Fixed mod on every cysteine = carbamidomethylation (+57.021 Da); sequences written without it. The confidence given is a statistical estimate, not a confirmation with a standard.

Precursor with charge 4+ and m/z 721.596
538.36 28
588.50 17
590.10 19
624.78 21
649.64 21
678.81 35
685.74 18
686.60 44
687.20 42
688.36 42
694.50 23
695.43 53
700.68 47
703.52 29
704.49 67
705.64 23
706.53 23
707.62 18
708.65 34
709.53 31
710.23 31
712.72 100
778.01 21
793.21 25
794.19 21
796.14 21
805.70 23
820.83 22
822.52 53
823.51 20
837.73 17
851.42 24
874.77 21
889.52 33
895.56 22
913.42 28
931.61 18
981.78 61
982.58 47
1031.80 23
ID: SLNFLNHVQEQFQCCGVNGIIDYK
Confidence in the match: 90%
PTMs: only the fixed ones
Chemical formula: C126H191N35O39S2
Source protein: Tetraspanin (A0A8W8NIE7)
Position in protein: 140-163
Stretches of unproven order: S1-V17, G19-I20, I21-K24
What each peak is:
538.36: y4+
708.65: y6+
822.52: y7+
823.51: y7+ 13C
1031.80: b17++

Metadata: The origin of the sample is Magallana gigas. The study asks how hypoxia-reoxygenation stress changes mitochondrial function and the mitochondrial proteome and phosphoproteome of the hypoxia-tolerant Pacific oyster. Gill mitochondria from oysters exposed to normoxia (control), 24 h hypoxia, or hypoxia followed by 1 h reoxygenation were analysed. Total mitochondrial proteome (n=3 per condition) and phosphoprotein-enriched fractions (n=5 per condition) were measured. Conditions of this sample: material: gill mitochondria; extract: phosphoprotein-enriched mitochondrial proteins. Enzyme used for proteolysis: trypsin. Fragments were measured at unit resolution, so match them within 0.5 m/z.